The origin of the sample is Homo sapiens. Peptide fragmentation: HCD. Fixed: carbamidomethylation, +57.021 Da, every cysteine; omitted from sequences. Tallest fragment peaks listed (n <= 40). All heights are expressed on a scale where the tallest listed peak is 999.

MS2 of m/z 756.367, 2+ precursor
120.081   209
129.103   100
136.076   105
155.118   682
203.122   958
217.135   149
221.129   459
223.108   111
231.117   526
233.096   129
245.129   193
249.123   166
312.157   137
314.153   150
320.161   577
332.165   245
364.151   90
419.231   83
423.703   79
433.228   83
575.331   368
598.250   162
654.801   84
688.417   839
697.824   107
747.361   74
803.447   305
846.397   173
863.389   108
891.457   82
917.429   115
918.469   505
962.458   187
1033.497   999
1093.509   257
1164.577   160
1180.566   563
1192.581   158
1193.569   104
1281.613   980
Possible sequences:
1. VMTFDDDIRVPFG, probability 99%
Calculated mass: 1510.7126 Da; Intensity explained: 78%; Bonds covered: 10 of 12; Species: Homo sapiens; Observed mass: 1510.719 Da; Stretches of unproven order: V1-M2, F12-G13
Peak labels: y(9) = 1033.497; y(11) = 1281.613; a(2) = 203.122; y(6) = 688.417; y(3) = 320.161; y(10) = 1180.566; b(2) = 231.117; y(8) = 918.469; internal TF-CO = 221.129; y(5) = 575.331; y(7) = 803.447; b(9) = 1093.509; b(3) = 332.165; imm(F) = 120.081; internal PF = 245.129; internal TF = 249.123; b(3)-H2O = 314.153; internal PF-CO = 217.135; internal MT = 233.096; y(2) = 223.108; y(12)-H2O²⁺ = 697.824; internal TFD = 364.151; y(4) = 419.231; parent-H2O²⁺ = 747.361